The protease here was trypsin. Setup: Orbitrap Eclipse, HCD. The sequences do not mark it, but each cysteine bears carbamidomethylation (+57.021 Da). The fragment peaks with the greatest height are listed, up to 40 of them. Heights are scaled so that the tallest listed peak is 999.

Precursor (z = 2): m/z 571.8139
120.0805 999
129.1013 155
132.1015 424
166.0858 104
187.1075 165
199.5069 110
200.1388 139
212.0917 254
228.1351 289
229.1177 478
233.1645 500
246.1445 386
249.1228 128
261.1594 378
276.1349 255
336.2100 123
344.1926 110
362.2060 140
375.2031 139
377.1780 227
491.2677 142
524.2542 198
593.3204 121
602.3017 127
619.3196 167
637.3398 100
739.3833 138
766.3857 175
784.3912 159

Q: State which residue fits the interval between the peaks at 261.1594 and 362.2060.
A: That is a gap of 101.0466, so it matches threonine (T) (residue mass 101.0477).

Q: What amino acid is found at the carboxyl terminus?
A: Leucine or isoleucine [L/I].

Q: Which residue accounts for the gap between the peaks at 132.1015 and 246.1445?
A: Taking the difference yields 114.0430, in agreement with asparagine (N), residue mass 114.0429.

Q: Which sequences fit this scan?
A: LFTFQFINL
Conf.: 99%
Not ruled out: none

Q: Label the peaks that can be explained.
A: y1 (132.1015); y2 (246.1445); b2 (261.1594); b3 (362.2060); y2-H2O (228.1351); y2-NH3 (229.1177); b3-H2O (344.1926); b4-H2O (491.2677); b5-H2O (619.3196); b6-H2O (766.3857); a2 (233.1645); FT internal (249.1228); FQ internal (276.1349); FIN internal (375.2031); TFQ internal (377.1780); F immonium (120.0805)

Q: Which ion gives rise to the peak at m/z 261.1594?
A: The peak at m/z 261.1594 is the ion b2, which here means the first 2 residues (LF), charge 1+.